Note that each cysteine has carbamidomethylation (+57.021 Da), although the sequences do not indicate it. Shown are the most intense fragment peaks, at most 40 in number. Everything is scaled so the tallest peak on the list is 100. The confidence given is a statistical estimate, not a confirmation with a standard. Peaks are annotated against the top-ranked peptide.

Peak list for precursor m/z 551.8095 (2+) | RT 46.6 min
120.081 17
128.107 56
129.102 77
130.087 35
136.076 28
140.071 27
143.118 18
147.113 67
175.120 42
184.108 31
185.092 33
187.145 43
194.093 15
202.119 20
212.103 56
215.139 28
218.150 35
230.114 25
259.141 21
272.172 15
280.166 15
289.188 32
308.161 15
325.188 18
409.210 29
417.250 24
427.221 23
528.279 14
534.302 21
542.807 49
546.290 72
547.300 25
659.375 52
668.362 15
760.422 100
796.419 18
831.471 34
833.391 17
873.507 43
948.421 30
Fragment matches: 147.113 = y1 +K; 218.150 = y2 +A; 289.188 = y3 +A; 417.250 = y4 +Q; 546.290 = y5 +E; 659.375 = y6 +I; 760.422 = y7 +T; 873.507 = y8 +I; 230.114 = b2 +QT; 129.102 = y1-18; 130.087 = y1-17; 528.279 = y5-18; 212.103 = b2-18; 325.188 = b3-18; 427.221 = b4-17; 668.362 = b6-18; 796.419 = b7-18; 202.119 = a2; 542.807 = precursor-18^2; 187.145 = internal TI-28; 215.139 = internal TI
Plausible peptides:
* QTITIEQAAK (0.99)
Modified residues: none; Molecular formula: C47H83N13O17; Theoretical neutral mass: 1101.6030 Da; Error: +1.3 ppm; Observed mass: 1101.604 Da; Residues whose order the peaks leave open: Q1-T2

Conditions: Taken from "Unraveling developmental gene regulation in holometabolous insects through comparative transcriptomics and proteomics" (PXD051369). The sample analysed here came from Bombyx mori. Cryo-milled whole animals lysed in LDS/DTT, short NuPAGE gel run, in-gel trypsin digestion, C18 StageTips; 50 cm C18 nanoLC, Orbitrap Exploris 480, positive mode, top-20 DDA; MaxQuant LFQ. Proteins were proteolysed with trypsin. The fragmentation method was HCD, and the measurements were made on Orbitrap Exploris 480.